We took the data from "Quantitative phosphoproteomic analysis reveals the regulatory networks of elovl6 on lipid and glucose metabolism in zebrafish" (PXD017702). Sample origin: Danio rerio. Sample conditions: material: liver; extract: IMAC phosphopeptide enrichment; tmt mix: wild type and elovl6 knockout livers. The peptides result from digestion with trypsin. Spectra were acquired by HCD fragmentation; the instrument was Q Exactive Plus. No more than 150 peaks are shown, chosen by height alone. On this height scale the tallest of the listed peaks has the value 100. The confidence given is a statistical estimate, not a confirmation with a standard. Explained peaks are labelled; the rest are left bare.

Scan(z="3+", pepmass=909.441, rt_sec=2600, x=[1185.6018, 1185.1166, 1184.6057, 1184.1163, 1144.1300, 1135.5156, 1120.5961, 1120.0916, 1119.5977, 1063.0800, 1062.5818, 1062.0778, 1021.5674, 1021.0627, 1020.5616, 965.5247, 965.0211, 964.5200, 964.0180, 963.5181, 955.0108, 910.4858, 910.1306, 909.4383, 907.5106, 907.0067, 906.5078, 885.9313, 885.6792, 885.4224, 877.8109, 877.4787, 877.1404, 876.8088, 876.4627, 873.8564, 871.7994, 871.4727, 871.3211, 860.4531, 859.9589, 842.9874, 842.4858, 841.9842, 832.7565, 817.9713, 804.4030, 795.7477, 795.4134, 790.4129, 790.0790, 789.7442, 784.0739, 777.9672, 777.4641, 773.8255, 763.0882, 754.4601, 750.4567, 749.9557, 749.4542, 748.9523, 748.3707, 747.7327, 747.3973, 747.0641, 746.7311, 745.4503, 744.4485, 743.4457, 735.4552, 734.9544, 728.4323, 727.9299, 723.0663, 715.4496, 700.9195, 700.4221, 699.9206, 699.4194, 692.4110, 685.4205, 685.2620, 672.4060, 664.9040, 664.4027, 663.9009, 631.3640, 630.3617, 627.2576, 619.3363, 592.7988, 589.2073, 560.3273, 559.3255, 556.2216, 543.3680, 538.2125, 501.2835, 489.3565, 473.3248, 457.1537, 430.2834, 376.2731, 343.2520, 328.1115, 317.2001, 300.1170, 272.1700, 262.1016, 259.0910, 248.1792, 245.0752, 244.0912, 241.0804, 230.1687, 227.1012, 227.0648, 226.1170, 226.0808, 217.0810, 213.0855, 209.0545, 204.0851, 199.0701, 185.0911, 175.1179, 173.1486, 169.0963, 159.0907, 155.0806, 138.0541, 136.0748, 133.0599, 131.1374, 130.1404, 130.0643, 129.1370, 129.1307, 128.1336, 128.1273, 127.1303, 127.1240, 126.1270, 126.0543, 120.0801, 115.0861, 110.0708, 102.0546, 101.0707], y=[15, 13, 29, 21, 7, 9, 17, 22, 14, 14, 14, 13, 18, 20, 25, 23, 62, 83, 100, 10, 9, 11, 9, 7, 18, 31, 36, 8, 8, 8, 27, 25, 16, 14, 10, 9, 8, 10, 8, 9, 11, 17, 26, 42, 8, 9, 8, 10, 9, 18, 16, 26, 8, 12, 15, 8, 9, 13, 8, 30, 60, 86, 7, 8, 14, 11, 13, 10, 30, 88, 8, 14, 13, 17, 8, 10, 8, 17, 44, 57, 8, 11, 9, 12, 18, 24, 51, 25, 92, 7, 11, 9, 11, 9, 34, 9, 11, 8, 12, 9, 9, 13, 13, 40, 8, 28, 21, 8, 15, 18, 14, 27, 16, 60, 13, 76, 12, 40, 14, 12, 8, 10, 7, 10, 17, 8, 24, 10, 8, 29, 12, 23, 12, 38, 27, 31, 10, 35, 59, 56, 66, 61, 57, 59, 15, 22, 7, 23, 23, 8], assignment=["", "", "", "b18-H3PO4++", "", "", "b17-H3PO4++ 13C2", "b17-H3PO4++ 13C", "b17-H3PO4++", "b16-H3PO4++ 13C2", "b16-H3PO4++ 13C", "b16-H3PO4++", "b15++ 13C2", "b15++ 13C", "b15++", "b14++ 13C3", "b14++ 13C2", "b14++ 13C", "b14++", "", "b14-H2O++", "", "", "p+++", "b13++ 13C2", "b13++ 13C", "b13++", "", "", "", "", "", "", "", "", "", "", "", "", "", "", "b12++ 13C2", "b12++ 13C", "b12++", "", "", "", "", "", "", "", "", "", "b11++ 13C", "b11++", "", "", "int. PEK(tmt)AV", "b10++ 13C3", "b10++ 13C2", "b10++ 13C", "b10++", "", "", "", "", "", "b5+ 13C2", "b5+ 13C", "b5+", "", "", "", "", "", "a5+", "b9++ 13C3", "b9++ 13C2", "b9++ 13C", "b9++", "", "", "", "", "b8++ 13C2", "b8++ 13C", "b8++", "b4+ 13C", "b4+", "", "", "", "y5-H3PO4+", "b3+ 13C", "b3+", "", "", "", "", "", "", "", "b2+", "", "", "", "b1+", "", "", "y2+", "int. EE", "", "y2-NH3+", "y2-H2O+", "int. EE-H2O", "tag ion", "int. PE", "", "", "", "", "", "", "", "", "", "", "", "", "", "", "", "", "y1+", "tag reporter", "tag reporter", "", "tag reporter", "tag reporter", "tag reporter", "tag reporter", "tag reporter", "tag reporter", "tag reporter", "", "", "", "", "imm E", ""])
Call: (tmt)-SLEAIPEK(tmt)AVGEEDIT(ph)DEEN
ID confidence: firm
Mods: a TMT 6/10/11-plex tag on the N-terminus, a TMT 6/10/11-plex tag on K8 and phosphorylation on T16
Calculated mass: 2725.2989 Da
Share of listed intensity explained: 66%
Cleavages seen: 15 of 19
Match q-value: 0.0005
Source protein: Inactive phospholipase C-like protein 2 isoform X1 (plcl2, A0AC58HLJ2)
Protein's organism: Danio rerio
Precursor neutral mass: 2725.301 Da
Order not shown by the fragments: P6-K8, T16-E18